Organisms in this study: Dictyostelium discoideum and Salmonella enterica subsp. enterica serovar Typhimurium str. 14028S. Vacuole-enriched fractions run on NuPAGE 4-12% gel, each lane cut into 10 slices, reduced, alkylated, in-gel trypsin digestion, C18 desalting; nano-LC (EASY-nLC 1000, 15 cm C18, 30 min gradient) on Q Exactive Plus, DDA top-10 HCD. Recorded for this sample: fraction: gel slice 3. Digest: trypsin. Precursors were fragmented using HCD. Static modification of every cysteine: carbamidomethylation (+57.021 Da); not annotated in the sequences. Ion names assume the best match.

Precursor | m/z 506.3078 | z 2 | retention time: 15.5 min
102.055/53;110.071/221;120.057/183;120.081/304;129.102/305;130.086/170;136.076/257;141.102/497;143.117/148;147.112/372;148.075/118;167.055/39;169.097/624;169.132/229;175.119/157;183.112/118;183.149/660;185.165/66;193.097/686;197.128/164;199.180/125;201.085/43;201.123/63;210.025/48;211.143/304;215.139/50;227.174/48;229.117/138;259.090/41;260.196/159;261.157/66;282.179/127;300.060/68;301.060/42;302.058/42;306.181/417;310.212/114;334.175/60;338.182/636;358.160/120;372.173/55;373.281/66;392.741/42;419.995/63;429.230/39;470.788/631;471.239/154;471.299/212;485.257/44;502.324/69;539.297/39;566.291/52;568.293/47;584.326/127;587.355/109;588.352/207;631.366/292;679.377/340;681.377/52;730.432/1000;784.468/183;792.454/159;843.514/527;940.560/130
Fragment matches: 147.112 y1 +K; 260.196 y2 +L; 373.281 y3 +L; 502.324 y4 +E; 631.366 y5 +E; 730.432 y6 +V; 843.514 y7 +I; 940.560 y8 +P; 470.788 y8++; 169.097 b2 +AP; 282.179 b3 +I; 129.102 y1-H2O; 130.086 y1-NH3; 141.102 a2; 310.212 internal PIV; 358.160 internal VEE; 372.173 internal EEL; 485.257 internal EELL; 568.293 internal PIVEE; 681.377 internal PIVEEL; 102.055 Imm-E
Best candidate: APIVEELLK (almost certain, 99%)
Modifications: none; Molecular formula: C47H82N10O14; Calculated monoisotopic mass: 1010.6012 Da; Precursor mass error: -0.1 ppm; Explained intensity: 43%; Bonds covered: 8 of 8; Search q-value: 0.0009; Source protein: Major vault protein beta (mvpB, P54659); Residues: 429-437; Species: Dictyostelium discoideum; Peptide ends: one end was not made by the enzyme; Order taken from the database: none